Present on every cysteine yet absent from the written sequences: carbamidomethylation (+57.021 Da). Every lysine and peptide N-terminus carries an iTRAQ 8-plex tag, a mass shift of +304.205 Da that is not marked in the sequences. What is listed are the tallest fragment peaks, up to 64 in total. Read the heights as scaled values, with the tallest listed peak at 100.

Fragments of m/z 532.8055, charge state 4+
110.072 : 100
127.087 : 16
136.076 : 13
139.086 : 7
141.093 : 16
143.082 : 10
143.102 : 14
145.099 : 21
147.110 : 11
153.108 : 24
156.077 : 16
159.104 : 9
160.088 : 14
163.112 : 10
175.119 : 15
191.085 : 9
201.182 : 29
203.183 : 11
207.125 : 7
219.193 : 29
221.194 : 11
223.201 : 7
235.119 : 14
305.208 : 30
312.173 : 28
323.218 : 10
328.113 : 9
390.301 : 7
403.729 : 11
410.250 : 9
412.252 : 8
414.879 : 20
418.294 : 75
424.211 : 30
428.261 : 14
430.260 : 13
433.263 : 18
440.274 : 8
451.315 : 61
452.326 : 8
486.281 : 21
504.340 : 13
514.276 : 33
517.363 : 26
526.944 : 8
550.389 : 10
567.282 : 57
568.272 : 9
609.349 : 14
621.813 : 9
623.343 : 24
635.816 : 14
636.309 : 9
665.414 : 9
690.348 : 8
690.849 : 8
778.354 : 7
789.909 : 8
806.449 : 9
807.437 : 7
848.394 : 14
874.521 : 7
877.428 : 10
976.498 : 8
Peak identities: 451.315 [y_1+], 550.389 [y_2+], 665.414 [y_3+], 418.294 [b_1+], 517.363 [b_2+], 874.521 [b_5+], 623.343 [b_8++], 789.909 [b_11++], 526.944 [b_11+++], 433.263 [y_5-H2O++], 390.301 [a_1+], 110.072 [imm H]
Assignment: IVLEDHPHFADVK (99%)
Share of listed intensity explained: 32%
Backbone bonds with an ion: 7 of 12
Organism: Penaeus vannamei
Order taken from the database: L3-D5, H6-H8, F9-A10

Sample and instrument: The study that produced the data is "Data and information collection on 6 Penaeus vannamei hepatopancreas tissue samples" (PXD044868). The sample derives from Penaeus vannamei. The sample: material: hepatopancreas; treatment: white spot syndrome virus infection; time: 12 h post infection. The enzyme used for digestion was trypsin. These spectra were measured on Q Exactive HF.